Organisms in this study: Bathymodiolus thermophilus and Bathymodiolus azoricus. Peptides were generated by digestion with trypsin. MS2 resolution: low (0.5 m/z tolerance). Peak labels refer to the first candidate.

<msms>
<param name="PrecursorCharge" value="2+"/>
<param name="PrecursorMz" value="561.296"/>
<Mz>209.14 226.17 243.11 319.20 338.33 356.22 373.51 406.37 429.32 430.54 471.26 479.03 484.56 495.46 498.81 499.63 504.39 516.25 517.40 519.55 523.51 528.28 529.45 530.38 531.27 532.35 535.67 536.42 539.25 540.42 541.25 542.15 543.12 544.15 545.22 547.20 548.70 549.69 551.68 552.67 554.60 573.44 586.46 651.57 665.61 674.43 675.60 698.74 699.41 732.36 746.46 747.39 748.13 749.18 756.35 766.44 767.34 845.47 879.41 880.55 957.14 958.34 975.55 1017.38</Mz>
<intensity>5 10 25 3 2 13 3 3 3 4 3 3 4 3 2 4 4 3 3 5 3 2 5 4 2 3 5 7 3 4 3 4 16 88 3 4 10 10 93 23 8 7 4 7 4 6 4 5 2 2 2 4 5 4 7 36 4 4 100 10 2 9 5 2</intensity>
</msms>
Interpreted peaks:
536.42,y_4
766.44,y_6
879.41,y_7
243.11,b_2
356.22,b_3
471.26,b_4
975.55,b_8
226.17,b_2-NH3
732.36,b_6-NH3
845.47,b_7-NH3
767.34,y_6 13C
880.55,y_7 13C
Call: NQLDDYLIK
Match confidence: secure, 99%
Mods: none
Chemical formula: C50H80N12O17
Calculated monoisotopic mass: 1120.5764 Da
Intensity explained: 34%
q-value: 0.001
Measured neutral mass: 1120.577 Da
Residues whose order the peaks leave open: N1-Q2, Y6-I8